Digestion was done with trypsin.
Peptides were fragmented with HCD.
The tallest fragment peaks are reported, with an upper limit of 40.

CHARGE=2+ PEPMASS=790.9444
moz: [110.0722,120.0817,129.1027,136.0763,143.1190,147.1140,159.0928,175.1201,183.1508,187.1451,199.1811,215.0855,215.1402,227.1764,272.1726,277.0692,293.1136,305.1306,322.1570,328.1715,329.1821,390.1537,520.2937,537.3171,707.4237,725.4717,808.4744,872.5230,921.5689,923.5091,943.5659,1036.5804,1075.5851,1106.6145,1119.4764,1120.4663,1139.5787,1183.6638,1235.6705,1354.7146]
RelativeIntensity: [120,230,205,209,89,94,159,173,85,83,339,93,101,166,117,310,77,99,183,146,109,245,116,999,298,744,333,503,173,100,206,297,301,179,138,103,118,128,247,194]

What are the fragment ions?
{"y1": 175.12, "y2": 272.17, "y5": 537.32, "y7": 707.42, "y8": 808.47, "y9": 921.57, "y10": 1036.58, "y11": 1183.66, "y13": 1354.71, "b2": 227.18, "y5-NH3": 520.29, "a2": 199.18, "LT-CO internal": 187.15, "LT internal": 215.14, "Imm-F": 120.08}

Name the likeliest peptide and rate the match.
1) LLGNFDLTGIPPAPR (high, 99%)

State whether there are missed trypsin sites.
No missed cleavages.

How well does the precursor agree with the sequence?
Referenced to the computed m/z of 790.9434, the error is +1.3 ppm.